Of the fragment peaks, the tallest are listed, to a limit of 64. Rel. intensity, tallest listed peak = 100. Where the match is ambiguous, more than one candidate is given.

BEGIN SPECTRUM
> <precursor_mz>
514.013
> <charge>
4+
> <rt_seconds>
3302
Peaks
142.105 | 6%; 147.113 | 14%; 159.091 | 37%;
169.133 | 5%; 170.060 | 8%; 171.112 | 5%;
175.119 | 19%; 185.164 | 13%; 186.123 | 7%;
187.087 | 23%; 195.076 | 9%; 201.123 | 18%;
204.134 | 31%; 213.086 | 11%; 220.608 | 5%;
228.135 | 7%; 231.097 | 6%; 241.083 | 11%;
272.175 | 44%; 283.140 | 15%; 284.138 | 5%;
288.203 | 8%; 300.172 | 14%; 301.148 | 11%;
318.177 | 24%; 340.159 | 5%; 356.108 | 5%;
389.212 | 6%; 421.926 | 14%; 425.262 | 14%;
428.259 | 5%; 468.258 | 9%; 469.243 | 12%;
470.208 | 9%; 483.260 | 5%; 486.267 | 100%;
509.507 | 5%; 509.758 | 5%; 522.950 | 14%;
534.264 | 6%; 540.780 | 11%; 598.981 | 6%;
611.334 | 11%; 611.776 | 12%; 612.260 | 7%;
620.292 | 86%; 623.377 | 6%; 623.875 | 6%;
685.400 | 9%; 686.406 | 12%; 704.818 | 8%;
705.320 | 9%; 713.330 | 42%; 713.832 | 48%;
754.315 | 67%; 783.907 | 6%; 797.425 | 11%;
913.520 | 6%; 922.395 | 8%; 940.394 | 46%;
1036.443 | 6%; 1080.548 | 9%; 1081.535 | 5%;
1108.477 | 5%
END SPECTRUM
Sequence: EEDLTEKKPWWWHLR (prob. 99%)
PTMs: none
Elemental formula: C97H137N25O25
Explained intensity: 35%
Bonds covered: 8 of 14
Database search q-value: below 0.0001
Source protein: Cystathionine beta-synthase (CBS, P35520)
Protein positions: 399-413
Measured neutral mass: 2052.023 Da
Order taken from the database: D3-L4, T5-K8, P9-W10
Peak identities: 620.292 -> b10-NH3++; 713.832 -> b11-NH3++ 13C; 713.330 -> b11-NH3++; 159.091 -> imm. W; 175.119 -> y1; 522.950 -> y11+++; 425.262 -> y3; 611.334 -> y4; 540.780 -> y7++; 797.425 -> y5; 241.083 -> b2-H2O; 1080.548 -> y7; 288.203 -> y2; 598.981 -> y13+++; 231.097 -> a2; 783.907 -> y11++; 509.507 -> precursor-H2O++++; 356.108 -> b3-H2O; 509.758 -> precursor-NH3++++

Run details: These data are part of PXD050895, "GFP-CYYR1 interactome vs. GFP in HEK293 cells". Source organism: Homo sapiens. Conditions of this sample: strain: HEK293; material: cell lysate; extract: GFP-Trap affinity pull-down. Protein cleavage by trypsin. Measured on Q Exactive HF-X (HCD).